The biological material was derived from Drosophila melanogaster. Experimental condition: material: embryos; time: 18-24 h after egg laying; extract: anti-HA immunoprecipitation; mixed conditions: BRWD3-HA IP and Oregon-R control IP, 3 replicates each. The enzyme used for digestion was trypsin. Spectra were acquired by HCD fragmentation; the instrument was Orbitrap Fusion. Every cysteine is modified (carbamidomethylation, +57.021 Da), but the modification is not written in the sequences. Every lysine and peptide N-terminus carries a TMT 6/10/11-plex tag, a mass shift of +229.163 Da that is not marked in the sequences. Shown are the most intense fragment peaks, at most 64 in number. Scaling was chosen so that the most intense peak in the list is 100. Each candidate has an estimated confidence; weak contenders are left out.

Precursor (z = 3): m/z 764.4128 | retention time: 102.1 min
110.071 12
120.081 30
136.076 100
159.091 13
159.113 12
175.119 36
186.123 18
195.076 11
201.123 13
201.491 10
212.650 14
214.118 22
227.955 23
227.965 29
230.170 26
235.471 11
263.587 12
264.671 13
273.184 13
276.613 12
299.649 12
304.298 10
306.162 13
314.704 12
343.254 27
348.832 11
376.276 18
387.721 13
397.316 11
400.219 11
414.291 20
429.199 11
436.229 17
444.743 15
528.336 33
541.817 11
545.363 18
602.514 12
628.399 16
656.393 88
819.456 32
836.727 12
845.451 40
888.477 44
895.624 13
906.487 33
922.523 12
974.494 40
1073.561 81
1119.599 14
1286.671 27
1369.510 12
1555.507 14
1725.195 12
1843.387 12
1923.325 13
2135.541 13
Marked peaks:
y1	175.12
y6	845.45
y7	974.49
y8	1073.56
y10	1286.67
b1	343.25
b2	414.29
b3	528.34
b4	656.39
b5	819.46
b6	906.49
b8	1119.60
b6-H2O	888.48
a4	628.40
internal VN-CO	186.12
internal VN	214.12
internal SVNV	400.22
imm. Y	136.08
imm. W	159.09
tag ion	230.17
Matches:
  LANQYSVNVVEIEEWLR	99%
Modifications: only the fixed ones
Molecular formula: C101[13C]4H164N25[15N]O31
Monoisotopic mass: 2290.2160 Da
Error: +0.2 ppm
Share of listed intensity explained: 58%
Backbone bonds with an ion: 12 of 16
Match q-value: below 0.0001
From protein: Tiggrin (Tig, Q9VMD9)
Precursor neutral mass: 2290.217 Da
Order taken from the database: I12-L16